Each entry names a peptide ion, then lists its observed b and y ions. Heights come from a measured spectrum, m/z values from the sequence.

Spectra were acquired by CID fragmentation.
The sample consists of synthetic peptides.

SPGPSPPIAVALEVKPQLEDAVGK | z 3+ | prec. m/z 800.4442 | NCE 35
1443.821 <1> <b15>; 1425.795 <2> <y13>; 1315.726 <11> <b14>; 1312.711 <5> <y12>; 1216.657 <9> <b13>;
1183.668 <6> <y11>; 1127.110 <2> <b23++>; 1108.120 <74> <y22++>; 1098.599 <5> <b22++>; 1087.615 <6> <b12>;
1084.600 <14> <y10>; 1079.609 <44> <y21++>; 1049.065 <4> <b21++>; 1031.083 <48> <y20++>; 1013.546 <15> <b20++>;
987.567 <100> <y19++>; 974.531 <11> <b11>; 956.505 <70> <y9>; 939.041 <21> <y18++>; 903.493 <12> <b10>;
891.512 <7> <b18++>; 890.514 <14> <y17++>; 859.452 <2> <y8>; 834.970 <4> <b17++>; 833.972 <10> <y16++>;
804.425 <4> <b9>; 748.920 <5> <y14++>; 733.388 <15> <b8>; 731.393 <5> <y7>; 722.414 <2> <b15++>;
713.401 <4> <y13++>; 656.859 <4> <y12++>; 620.304 <2> <b7>; 618.309 <2> <y6>; 592.338 <15> <y11++>;
542.803 <9> <y10++>; 489.267 <6> <y5>; 478.756 <9> <y9++>; 426.198 <2> <b5>; 374.240 <7> <y4>;
339.166 <2> <b4>; 303.203 <2> <y3>; 242.114 <2> <b3>

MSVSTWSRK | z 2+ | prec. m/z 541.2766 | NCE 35
950.505 <15> <y8>; 935.440 <13> <b8>; 863.473 <27> <y7>; 764.405 <100> <y6>; 677.373 <42> <y5>;
576.325 <41> <y4>; 506.228 <2> <b5>; 475.756 <51> <y8++>; 468.224 <2> <b8++>; 432.240 <48> <y7++>;
405.180 <6> <b4>; 390.246 <20> <y3>; 382.706 <14> <y6++>; 339.190 <5> <y5++>; 318.148 <7> <b3>;
303.214 <4> <y2>; 219.080 <10> <b2>

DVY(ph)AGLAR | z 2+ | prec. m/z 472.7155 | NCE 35
770.312 <3> <b7>; 730.328 <100> <y6>; 699.275 <3> <b6>; 586.191 <2> <b5>; 529.169 <7> <b4>;
487.299 <28> <y5>; 458.132 <21> <b3>; 416.262 <18> <y4>; 415.202 <5> <y7++>; 365.668 <1> <y6++>;
359.240 <6> <y3>; 246.156 <9> <y2>; 215.103 <18> <b2>; 175.119 <3> <y1>

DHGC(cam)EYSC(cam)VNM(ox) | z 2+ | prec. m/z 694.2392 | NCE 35
1222.425 <41> <b10>; 1135.385 <4> <y9>; 1108.382 <100> <b9>; 1009.314 <22> <b8>; 918.333 <7> <y7>;
849.283 <28> <b7>; 789.291 <13> <y6>; 762.251 <55> <b6>; 636.726 <68> <y10++>; 626.227 <37> <y5>;
611.716 <41> <b10++>; 599.188 <20> <b5>; 554.695 <11> <b9++>; 539.195 <25> <y4>; 505.161 <5> <b8++>;
470.145 <6> <b4>; 425.145 <1> <b7++>; 381.629 <2> <b6++>; 379.165 <10> <y3>; 310.115 <1> <b3>;
300.098 <2> <b5++>; 280.096 <36> <y2>; 253.093 <4> <b2>